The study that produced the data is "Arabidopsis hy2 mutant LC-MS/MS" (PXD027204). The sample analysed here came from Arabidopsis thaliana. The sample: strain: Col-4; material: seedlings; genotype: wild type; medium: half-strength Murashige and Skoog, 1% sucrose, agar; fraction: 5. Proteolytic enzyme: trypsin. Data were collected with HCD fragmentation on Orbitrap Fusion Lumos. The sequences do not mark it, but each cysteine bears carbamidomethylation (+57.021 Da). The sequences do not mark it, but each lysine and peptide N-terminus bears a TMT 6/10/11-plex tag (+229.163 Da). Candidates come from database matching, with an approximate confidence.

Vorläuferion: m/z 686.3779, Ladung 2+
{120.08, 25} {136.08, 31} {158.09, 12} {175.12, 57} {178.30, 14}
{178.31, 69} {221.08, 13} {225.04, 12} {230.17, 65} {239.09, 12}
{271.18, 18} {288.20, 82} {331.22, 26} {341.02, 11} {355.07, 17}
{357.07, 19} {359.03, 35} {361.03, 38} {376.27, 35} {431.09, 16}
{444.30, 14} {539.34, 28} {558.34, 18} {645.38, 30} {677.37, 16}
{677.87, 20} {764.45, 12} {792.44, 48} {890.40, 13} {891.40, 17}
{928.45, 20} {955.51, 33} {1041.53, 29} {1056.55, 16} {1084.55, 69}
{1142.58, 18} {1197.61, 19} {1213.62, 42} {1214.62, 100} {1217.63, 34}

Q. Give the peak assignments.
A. 175.12 (y(1)); 288.20 (y(2)); 928.45 (y(7)); 1041.53 (y(8)); 331.22 (b(1)); 444.30 (b(2)); 558.34 (b(3)); 645.38 (b(4)); 792.44 (b(5)); 955.51 (b(6)); 1084.55 (b(7)); 158.09 (y(1)-17); 271.18 (y(2)-17); 764.45 (a(5)); 1056.55 (a(7)); 677.37 (prec-18^2); 120.08 (F immonium); 136.08 (Y immonium); 230.17 (intact tag); 677.87 (prec-18^2 13C)

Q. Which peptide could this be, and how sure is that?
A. TLNSFYELR
Conf.: 99%

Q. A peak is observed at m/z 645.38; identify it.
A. The peak at m/z 645.38 is b(4): the first 4 residues (TLNS), charge 1+.